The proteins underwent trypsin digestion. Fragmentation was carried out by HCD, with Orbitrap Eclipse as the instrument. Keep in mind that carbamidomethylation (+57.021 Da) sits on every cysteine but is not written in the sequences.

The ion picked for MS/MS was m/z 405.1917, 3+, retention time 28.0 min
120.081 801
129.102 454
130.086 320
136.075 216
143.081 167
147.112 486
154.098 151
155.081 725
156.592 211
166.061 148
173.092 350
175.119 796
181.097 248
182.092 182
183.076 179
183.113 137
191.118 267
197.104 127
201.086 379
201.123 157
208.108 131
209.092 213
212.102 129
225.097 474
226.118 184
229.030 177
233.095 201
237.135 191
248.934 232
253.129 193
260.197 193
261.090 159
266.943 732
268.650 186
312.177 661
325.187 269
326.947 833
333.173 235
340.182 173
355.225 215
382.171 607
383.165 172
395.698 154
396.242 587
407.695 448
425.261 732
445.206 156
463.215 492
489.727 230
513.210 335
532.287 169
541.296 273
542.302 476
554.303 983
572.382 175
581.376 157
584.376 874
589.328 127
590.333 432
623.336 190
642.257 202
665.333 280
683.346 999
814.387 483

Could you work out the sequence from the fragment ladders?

The neutral mass is 1212.553 Da for the 3+ precursor at m/z 405.1917.

For the y series, read from the C-terminus and start from water plus a proton (19.018):
y1 175.119: +156.101 = R
y2 312.177: +137.058 = H
y3 425.261: +113.084 = L/I
y4 554.303: +129.042 = E
y5 683.346: +129.043 = E
y6 814.387: +131.041 = M
From the last y ion to the intact peptide (MH+): 399.17 = a stretch that the mass alone does not identify

So far the sequence reads <gap 399.17>MEELHR, with masses in place of the unread parts. Any L could be I.

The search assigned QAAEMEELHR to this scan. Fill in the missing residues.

399.17: QAAE, 399.175 by calculation
Its calculated mass is 1212.556 Da, and the precursor gives 1212.553.

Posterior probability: 0.99
Peak identities: 156.592 (y(2)²⁺); 175.119 (y(1)); 182.092 (b(2)-H2O); 183.076 (b(2)-NH3); 253.129 (b(3)-H2O); 268.650 (y(4)-H2O²⁺); 312.177 (y(2)); 333.173 (y(5)-H2O²⁺); 382.171 (b(4)-H2O); 407.695 (y(6)²⁺); 425.261 (y(3)); 463.215 (y(7)-H2O²⁺); 513.210 (b(5)-H2O); 554.303 (y(4)); 642.257 (b(6)-H2O); 665.333 (y(5)-H2O); 683.346 (y(5)); 814.387 (y(6))